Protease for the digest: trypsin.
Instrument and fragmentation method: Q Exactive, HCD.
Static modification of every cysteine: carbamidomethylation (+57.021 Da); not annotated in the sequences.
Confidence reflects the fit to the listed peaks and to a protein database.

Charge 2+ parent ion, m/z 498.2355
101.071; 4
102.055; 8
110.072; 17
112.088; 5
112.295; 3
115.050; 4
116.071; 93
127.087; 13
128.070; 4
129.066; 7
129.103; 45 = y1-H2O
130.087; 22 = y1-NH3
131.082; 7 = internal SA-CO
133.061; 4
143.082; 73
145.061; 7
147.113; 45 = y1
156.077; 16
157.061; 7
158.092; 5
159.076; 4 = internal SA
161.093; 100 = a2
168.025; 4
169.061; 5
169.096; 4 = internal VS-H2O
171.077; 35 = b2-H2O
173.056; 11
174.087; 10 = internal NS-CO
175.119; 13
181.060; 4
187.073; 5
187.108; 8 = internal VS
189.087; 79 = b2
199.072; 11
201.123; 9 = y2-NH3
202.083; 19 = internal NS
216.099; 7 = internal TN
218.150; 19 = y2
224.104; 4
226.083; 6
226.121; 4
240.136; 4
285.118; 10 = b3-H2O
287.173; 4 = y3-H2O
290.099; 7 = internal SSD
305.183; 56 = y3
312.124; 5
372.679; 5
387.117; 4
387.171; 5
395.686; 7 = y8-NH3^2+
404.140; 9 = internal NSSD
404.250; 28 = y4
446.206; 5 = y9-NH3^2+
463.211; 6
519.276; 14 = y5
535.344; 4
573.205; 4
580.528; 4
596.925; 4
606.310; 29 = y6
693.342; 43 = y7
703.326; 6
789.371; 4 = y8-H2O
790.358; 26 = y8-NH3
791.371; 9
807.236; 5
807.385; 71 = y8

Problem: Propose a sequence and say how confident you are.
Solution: STNSSDVSAK (prob. 99%)

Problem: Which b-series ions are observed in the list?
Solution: b2.